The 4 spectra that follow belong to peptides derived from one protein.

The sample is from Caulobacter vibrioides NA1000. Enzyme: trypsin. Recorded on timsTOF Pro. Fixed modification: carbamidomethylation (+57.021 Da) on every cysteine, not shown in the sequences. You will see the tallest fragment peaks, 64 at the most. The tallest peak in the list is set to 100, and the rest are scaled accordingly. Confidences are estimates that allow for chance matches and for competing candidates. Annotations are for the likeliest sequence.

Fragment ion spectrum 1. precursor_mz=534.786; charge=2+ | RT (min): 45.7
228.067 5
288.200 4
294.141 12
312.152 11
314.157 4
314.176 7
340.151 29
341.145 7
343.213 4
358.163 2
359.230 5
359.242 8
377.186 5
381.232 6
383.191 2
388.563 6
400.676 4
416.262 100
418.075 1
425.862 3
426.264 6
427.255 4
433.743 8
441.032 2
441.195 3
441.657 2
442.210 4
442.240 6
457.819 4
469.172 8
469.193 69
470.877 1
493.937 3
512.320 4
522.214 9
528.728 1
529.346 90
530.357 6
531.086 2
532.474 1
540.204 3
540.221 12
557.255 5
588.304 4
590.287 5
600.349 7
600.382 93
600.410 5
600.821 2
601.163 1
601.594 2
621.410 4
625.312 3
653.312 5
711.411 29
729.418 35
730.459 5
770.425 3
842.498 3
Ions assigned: y4 416.262; y6 600.382; y5 529.346; b4 469.193; y7 729.418; b3 340.151; y7-H2O 711.411; b5 540.221; a3 312.152; b5-H2O 522.214; y3 359.242; b6 653.312; y5-NH3 512.320; y2 288.200; int. LEAL 427.255; a4 441.195; y8 842.498; int. DLE 358.163
Putative peptide: [Gln->pyro-Glu]-QDLEALGALR (confidence 99%)

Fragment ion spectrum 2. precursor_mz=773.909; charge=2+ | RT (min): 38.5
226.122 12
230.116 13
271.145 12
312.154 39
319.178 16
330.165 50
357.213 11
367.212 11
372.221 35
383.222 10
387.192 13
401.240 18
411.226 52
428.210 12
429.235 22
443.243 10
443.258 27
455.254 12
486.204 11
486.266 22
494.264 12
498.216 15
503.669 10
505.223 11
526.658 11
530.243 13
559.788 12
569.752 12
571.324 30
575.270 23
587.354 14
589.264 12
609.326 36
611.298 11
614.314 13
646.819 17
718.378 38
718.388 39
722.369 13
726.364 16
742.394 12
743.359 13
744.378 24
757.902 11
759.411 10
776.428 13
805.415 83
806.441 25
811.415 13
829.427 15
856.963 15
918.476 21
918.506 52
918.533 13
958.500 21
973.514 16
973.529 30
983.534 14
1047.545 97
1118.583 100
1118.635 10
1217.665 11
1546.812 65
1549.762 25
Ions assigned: y11 1118.583; y10 1047.545; y8 805.415; precursor 1546.812; y9 918.506; b4-H2O 411.226; b3 330.165; y7 718.388; b3-H2O 312.154; y12(2+) 609.326; y4 372.221; y6 571.324; y5 443.258; b4 429.235; b9-H2O 958.500; a4 401.240; b8 829.427; b8-H2O 811.415; b7 742.394; y11(2+) 559.788; b6-H2O 611.298; y12 1217.665
Putative peptide: LDTVAELSFQAGPAK (confidence 99%)

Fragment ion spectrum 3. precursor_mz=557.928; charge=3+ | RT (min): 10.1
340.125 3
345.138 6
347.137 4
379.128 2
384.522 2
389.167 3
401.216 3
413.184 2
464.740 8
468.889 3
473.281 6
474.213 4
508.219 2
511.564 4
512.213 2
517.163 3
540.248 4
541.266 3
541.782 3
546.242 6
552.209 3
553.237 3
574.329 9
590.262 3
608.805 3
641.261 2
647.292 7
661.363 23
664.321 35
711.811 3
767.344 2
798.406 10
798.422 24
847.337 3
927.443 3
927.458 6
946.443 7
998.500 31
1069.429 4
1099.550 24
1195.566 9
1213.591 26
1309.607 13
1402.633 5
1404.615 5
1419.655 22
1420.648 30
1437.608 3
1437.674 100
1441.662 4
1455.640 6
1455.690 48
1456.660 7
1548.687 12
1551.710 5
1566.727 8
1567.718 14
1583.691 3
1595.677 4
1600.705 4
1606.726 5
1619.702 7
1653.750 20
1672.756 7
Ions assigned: y13-H2O 1437.674; y13 1455.690; y12(2+) 664.321; y9 998.500; y11 1213.591; y7 798.422; y10 1099.550; y6 661.363; y14-NH3 1567.718; y5 574.329; y14-H2O 1566.727; b3 345.138; y4 473.281; y8 927.458
Putative peptide: SEQNNTAEHSTGQLR (confidence 99%)

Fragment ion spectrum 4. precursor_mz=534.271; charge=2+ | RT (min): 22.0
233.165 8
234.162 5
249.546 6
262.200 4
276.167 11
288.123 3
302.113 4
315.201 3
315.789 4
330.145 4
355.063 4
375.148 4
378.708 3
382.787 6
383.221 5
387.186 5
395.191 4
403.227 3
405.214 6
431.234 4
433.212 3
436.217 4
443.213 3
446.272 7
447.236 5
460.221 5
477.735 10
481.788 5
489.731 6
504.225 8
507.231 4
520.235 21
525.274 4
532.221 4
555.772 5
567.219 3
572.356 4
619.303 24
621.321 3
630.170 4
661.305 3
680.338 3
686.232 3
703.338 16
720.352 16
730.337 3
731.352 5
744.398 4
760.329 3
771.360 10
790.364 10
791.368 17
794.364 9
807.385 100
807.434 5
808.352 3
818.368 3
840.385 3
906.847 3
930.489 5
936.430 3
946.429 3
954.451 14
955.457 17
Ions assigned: y7 807.385; y5 619.303; y4 520.235; y6 720.352; y8 954.451; y2 276.167; y8(2+) 477.735; y7-NH3 790.364; a2 233.165; y3 405.214; b4-H2O 431.234; y7-H2O(2+) 395.191; precursor-H2O(2+) 525.274; y8-H2O 936.430
Putative peptide: IFSTVDETR (confidence 99%)

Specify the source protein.
Cation/multidrug efflux pump AcrB (acrB, A0A0H3CCS3).

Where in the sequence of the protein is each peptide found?
SEQNNTAEHSTGQLR (2-16), IFSTVDETR (332-340), QDLEALGALR (765-774), LDTVAELSFQAGPAK (785-799).

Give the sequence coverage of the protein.
49 of the 1041 residues, or 5%.